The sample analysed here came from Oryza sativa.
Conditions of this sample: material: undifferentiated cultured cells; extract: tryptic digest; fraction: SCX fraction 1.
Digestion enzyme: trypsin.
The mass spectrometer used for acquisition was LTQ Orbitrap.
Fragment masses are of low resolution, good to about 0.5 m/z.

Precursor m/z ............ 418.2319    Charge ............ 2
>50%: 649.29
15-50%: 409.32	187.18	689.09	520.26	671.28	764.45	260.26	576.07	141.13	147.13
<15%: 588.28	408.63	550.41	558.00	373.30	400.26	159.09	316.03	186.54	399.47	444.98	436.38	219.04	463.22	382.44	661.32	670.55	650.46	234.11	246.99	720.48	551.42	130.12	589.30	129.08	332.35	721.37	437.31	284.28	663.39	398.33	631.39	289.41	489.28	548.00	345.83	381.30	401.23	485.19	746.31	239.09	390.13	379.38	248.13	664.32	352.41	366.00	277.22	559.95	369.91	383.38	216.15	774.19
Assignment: ADEFIIK
Reliability: near certain, 99%
Elemental formula: C39H62N8O12
Precursor mass error: +0.6 ppm
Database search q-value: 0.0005
Protein match: Protein disulfide isomerase-like 2-2 (PDIL2-2, Q942L2)
Residues: 356-362
Measured neutral mass: 834.449 Da
Peaks accounted for: 147.13 y1; 260.26 y2; 373.30 y3; 520.26 y4; 649.29 y5; 764.45 y6; 187.18 b2; 316.03 b3; 463.22 b4; 576.07 b5; 129.08 y1-H2O; 130.12 y1-NH3; 671.28 b6-H2O; 159.09 a2; 661.32 a6; 409.32 precursor-H2O^2+; 650.46 y5 13C